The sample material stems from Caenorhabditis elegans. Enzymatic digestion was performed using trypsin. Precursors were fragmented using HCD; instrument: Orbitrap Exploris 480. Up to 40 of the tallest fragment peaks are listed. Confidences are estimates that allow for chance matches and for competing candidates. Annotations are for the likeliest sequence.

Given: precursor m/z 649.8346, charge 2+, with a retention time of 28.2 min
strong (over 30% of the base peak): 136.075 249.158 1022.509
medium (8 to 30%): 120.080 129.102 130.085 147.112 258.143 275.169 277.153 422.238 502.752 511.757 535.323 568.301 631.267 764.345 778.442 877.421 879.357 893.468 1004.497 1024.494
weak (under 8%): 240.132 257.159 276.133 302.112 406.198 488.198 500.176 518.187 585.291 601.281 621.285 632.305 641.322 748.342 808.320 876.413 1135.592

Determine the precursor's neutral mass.
M = (m/z − 1.00728) × 2 = 1297.655 Da.

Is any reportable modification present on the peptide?
The answer is no.

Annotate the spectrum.
147.112 (y1 +K) | 275.169 (y2 +Q) | 422.238 (y3 +F) | 535.323 (y4 +I) | 778.442 (y6 +KD) | 893.468 (y7 +D) | 1022.509 (y8 +E) | 511.757 (y8^2+) | 1135.592 (y9 +I) | 568.301 (y9^2+) | 277.153 (b2 +YI) | 406.198 (b3 +E) | 764.345 (b6 +DKD) | 877.421 (b7 +I) | 1024.494 (b8 +F) | 129.102 (y1-H2O) | 130.085 (y1-NH3) | 257.159 (y2-H2O) | 258.143 (y2-NH3) | 1004.497 (y8-H2O) | 502.752 (y8-H2O^2+) | 249.158 (a2) | 641.322 (parent-NH3^2+) | 276.133 (int. FQ) | 488.198 (int. EDKD) | 120.080 (F immonium) | 136.075 (Y immonium)

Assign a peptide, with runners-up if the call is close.
YIEDKDIFQK
Certainty: 99%

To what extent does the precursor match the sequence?
Theory gives m/z 649.8350; the error is then -0.6 ppm.

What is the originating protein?
Cullin-2 (cul-2, Q17390), residues 458 to 467.

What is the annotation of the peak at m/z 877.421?
The annotation at m/z 877.421 is b7, which stands for the first 7 residues (YIEDKDI), charge 1+.